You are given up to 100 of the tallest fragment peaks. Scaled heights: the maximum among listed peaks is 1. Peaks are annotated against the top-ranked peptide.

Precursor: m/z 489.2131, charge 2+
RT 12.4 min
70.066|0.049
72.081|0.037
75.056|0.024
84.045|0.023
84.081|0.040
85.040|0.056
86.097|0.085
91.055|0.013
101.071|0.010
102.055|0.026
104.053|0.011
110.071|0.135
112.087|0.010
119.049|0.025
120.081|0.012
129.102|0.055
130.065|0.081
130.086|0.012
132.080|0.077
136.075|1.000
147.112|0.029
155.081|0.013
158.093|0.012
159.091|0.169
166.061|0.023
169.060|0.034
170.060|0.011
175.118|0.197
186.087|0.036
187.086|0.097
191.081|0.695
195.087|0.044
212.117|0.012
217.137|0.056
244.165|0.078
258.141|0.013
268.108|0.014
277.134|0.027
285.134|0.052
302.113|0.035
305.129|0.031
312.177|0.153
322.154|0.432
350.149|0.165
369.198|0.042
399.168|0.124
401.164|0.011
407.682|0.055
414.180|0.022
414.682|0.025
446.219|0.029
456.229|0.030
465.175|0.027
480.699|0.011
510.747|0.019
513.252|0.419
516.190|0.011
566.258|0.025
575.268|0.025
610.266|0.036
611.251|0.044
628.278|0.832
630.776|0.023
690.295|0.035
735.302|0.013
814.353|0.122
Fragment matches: 110.07 imm. H; 112.09 imm. R-NH3; 136.08 imm. Y; 158.09 y1-NH3+; 159.09 imm. W; 175.12 y1+; 195.09 internal-GH; 302.11 internal-WD; 312.18 y2+; 322.15 a2+; 350.15 b2+; 369.20 y3+; 399.17 y7-NH3++; 407.68 y7++; 456.23 y4+; 465.18 b3+; 480.70 p-NH3++; 513.25 y5+; 610.27 y6-H2O+; 611.25 y6-NH3+; 628.28 y6+; 814.35 y7+
Possible identities: {"YWDGSGHR": "99%"}
Elemental formula: C43H56N14O13 | Error: -3.6 ppm | Explained intensity: 66% | Bonds covered: 7 of 7 | Precursor neutral mass: 976.412 Da | Order not fixed by the main ion series: none

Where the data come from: Species sampled: Homo sapiens. Sample conditions: strain: K562; treatment: none (nuclear proteome); extract: nuclear extract, FASP digest; method: label-free, SAX fractionation; fraction: SAX pH 6. Fragmentation used: HCD.